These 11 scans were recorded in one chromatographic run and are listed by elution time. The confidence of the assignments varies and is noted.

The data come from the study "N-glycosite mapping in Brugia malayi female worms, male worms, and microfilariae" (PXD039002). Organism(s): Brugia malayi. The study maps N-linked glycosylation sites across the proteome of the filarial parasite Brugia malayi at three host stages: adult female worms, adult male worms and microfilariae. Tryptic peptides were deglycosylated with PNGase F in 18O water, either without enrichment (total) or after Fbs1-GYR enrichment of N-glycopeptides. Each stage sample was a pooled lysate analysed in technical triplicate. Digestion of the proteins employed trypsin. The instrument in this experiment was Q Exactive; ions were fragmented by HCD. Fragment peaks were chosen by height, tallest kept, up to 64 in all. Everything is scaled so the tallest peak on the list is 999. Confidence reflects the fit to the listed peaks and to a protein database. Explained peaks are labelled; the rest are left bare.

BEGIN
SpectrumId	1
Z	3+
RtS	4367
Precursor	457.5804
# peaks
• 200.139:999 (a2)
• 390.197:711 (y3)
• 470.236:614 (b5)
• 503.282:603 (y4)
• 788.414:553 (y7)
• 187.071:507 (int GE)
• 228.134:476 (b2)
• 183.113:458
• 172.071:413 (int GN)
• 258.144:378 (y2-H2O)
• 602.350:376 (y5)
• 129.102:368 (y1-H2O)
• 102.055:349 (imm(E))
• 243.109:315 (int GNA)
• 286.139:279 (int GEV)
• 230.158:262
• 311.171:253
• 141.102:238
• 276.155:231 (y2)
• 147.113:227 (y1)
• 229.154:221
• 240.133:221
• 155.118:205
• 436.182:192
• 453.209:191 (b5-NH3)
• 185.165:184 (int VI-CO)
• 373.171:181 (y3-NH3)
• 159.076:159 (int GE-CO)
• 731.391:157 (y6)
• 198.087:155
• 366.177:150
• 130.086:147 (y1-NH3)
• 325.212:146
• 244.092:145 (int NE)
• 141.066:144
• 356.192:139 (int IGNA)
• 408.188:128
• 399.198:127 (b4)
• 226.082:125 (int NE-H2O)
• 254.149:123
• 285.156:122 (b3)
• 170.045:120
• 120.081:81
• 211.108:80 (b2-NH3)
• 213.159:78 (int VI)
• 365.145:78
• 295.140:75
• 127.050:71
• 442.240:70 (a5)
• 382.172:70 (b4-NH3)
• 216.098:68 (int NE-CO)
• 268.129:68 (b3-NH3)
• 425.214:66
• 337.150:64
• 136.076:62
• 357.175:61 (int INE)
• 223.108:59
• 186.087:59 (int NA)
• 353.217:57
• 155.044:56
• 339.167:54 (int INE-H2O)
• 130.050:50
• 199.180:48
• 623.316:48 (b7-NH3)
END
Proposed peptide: NIGNALGEVINEK (confidence 99%)
Formula: C58H99N17O21
Intensity explained: 72%
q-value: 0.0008

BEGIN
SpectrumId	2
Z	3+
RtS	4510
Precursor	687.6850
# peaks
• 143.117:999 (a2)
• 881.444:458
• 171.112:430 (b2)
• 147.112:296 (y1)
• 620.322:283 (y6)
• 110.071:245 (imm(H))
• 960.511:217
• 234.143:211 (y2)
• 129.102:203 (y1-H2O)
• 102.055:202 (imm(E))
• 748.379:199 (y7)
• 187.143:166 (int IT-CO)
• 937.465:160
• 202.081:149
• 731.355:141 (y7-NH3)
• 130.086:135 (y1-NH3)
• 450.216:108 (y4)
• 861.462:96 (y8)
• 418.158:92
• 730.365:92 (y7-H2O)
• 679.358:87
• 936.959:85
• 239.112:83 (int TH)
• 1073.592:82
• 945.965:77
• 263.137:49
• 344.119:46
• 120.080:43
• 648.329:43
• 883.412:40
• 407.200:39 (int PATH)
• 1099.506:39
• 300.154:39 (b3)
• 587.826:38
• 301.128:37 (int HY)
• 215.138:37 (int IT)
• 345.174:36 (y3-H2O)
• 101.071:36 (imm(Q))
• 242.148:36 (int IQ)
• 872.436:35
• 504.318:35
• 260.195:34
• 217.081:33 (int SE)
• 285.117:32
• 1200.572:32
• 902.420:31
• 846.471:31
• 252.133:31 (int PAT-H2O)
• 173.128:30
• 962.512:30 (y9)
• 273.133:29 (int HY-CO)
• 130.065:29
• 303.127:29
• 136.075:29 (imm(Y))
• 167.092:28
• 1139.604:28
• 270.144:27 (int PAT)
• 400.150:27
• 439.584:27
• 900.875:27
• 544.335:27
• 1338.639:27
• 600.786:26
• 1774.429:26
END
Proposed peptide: GLEPATHYN(+0.98)ITIQGLSESK picked at isotope +2 (confidence 90%)
Formula: C90H143N23O32
Intensity explained: 66%
Organism: Brugia malayi

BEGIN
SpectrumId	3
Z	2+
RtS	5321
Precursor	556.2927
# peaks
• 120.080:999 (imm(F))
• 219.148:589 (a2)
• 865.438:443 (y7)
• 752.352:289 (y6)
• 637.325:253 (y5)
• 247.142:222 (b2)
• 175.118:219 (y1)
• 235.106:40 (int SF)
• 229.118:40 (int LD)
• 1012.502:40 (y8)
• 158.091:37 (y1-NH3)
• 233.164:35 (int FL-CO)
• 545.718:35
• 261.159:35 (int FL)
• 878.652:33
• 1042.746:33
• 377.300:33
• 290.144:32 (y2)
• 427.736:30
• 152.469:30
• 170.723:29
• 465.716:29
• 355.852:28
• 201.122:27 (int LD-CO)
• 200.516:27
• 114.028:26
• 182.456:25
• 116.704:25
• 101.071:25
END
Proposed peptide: VFLDSFIDR (confidence 99%)
Formula: C52H78N12O15
Intensity explained: 89%
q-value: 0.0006
Organism: Brugia malayi

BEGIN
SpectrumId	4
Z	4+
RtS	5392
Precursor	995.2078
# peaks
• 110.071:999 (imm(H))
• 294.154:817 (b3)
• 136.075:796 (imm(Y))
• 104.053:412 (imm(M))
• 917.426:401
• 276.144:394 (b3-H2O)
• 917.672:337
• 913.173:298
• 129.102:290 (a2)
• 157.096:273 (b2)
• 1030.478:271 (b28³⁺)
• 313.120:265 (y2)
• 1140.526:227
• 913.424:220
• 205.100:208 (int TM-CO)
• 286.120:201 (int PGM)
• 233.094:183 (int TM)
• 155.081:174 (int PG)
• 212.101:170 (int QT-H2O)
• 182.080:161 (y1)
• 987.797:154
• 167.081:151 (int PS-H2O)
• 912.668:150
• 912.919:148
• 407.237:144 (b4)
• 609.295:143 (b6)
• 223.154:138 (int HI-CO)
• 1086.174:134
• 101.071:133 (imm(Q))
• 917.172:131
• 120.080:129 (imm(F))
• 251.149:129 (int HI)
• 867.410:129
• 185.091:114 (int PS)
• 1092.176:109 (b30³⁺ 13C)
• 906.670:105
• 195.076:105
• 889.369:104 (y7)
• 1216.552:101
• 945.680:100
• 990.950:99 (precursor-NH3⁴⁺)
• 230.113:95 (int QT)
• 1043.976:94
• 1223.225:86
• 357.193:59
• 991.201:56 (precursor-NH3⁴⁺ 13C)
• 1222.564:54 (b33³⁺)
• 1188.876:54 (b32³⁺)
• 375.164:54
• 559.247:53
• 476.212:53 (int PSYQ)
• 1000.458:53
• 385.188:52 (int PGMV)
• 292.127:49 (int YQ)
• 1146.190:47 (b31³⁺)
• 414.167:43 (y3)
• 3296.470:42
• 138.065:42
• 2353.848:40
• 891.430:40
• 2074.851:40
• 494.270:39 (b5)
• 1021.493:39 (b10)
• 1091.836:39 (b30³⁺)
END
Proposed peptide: GVHISDINGQIHSSQFDYSKPGMVTFNEPSYQTMY (confidence 90%)
Formula: C176H257N45O57S2
Intensity explained: 70%
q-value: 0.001
Organism: Brugia malayi

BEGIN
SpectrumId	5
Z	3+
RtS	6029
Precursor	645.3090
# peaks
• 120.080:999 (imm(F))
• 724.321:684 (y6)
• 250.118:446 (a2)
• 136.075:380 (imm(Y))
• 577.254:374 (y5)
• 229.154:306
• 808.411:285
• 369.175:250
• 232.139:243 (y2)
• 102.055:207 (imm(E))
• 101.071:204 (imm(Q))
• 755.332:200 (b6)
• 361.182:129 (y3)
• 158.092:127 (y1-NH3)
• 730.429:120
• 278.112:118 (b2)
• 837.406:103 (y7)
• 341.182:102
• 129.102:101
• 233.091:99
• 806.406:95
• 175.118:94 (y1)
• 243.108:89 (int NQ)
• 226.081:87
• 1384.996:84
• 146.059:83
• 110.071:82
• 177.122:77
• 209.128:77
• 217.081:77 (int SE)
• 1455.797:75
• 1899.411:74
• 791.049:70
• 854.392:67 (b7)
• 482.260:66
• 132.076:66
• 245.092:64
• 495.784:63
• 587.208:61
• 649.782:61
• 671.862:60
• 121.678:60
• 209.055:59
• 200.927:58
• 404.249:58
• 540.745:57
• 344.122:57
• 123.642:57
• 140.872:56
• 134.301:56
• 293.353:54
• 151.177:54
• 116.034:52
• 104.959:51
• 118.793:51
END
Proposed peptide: NYTTQFVNQLFSEEGR picked at isotope +1 (confidence 99%)
Formula: C85H125N23O29
Intensity explained: 58%
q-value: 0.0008
Organism: Brugia malayi

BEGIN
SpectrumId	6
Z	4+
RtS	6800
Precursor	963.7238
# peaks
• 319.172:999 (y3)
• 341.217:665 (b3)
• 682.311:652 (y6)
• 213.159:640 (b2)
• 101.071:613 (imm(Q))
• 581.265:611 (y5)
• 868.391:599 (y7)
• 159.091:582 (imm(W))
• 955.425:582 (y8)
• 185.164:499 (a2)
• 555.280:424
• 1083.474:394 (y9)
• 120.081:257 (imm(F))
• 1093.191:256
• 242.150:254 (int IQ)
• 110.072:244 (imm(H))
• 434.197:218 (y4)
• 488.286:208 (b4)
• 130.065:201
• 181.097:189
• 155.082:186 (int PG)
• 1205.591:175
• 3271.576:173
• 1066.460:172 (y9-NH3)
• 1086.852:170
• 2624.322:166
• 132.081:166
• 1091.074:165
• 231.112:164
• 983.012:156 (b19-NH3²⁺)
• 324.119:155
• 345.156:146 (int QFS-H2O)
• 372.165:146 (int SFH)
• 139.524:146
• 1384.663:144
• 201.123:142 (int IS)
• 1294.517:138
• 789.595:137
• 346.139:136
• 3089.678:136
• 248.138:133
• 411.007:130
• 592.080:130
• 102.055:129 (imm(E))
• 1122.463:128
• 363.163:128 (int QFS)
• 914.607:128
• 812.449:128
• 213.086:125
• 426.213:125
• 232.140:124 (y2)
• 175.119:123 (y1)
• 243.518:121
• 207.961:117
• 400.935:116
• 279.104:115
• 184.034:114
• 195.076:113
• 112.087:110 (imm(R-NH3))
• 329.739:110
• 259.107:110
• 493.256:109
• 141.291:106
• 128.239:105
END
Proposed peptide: VIQFSPGSEAIISFHPIGTPTVEETEQSWTFDSGR picked at isotope +2 (confidence 90%)
Formula: C173H257N43O57
Intensity explained: 63%
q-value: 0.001
Organism: Brugia malayi

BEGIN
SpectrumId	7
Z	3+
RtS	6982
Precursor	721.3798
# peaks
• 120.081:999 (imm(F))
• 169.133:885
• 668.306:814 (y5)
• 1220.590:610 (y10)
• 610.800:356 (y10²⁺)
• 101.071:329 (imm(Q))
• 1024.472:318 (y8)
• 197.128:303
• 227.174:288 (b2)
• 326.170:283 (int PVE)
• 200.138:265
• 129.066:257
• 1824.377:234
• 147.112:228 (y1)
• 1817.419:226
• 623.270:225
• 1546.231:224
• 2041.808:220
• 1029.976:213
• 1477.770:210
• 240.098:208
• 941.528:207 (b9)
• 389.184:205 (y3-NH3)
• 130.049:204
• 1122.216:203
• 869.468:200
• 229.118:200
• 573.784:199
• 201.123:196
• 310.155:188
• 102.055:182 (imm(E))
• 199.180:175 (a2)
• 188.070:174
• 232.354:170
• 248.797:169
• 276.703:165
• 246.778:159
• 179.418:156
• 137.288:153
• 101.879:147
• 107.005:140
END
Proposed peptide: LLSTGEVIQPVEQVFDQMK picked at isotope +1 (confidence 90%)
Formula: C96H157N23O31S
Intensity explained: 44%
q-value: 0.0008
Organism: Brugia malayi

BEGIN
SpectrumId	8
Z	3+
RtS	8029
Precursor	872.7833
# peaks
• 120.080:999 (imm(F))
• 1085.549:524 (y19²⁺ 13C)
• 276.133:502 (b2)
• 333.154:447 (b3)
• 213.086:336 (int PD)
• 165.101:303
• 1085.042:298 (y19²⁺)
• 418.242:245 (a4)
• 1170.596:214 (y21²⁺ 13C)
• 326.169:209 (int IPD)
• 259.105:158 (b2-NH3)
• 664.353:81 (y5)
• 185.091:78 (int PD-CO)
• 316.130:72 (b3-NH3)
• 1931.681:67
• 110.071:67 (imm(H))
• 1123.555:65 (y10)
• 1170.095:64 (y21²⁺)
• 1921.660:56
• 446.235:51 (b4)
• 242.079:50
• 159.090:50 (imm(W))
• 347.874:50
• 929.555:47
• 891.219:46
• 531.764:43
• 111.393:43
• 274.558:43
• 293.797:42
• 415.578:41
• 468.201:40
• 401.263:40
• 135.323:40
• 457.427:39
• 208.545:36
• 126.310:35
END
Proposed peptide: FQGIPDLLELDHLTVSGDVWFGR picked at isotope +2 (confidence 60%); else something unlisted (confidence 40%)

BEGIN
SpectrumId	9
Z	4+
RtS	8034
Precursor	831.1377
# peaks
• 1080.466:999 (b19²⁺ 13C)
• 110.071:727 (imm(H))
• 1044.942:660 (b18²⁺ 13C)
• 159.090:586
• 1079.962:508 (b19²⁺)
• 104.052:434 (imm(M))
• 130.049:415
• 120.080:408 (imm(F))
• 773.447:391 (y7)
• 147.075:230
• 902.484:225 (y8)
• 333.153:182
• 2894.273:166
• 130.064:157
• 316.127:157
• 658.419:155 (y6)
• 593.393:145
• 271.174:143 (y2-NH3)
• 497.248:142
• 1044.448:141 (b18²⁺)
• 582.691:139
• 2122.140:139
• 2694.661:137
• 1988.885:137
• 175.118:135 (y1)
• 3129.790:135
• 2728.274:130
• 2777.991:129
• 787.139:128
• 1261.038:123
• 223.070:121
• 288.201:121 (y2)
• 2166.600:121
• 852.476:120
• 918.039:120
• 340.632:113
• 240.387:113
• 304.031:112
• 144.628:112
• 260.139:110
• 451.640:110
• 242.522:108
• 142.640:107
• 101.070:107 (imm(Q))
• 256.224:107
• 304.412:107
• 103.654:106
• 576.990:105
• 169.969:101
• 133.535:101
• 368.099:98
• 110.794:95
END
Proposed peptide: TDHFFEEGISDVAMHEIEAMQEDSALVLR picked at isotope +2 (confidence 90%)
Formula: C143H219N37O50S2
Intensity explained: 48%
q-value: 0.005
Organism: Brugia malayi

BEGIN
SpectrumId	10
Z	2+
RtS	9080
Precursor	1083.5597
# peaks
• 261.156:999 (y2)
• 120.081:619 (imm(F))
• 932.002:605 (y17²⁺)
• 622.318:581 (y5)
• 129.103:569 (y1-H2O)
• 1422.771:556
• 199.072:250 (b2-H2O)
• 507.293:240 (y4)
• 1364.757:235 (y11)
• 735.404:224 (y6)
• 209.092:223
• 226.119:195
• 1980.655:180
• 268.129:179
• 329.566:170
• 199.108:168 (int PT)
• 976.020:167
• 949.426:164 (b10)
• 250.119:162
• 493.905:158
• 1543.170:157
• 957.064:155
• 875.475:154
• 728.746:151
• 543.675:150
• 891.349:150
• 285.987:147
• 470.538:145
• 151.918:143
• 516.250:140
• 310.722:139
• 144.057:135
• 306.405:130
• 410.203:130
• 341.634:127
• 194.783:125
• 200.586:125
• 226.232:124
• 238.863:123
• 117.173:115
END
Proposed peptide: DTSPTSGVGFLQQLIDFVNK (confidence 90%)
Formula: C97H152N24O32
Intensity explained: 49%
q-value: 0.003

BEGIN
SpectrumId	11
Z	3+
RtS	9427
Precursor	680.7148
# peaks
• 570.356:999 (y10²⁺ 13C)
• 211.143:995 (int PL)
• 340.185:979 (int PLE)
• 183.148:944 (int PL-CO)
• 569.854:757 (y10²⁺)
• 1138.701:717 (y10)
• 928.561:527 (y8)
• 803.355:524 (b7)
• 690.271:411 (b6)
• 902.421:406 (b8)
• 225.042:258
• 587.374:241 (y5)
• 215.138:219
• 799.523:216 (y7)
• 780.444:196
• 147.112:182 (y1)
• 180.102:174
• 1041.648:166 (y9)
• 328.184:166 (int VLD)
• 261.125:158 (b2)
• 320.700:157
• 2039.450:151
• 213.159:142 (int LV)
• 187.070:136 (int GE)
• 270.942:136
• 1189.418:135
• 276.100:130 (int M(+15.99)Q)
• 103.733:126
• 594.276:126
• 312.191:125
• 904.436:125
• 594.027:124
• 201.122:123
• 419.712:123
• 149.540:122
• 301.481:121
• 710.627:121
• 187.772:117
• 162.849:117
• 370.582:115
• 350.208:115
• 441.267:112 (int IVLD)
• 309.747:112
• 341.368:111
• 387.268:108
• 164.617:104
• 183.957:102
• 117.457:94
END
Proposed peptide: LM(+15.99)QN(+0.98)GELVPLEIVLDLVK (confidence 95%)
Formula: C92H158N20O29S
Intensity explained: 70%
Organism: Brugia malayi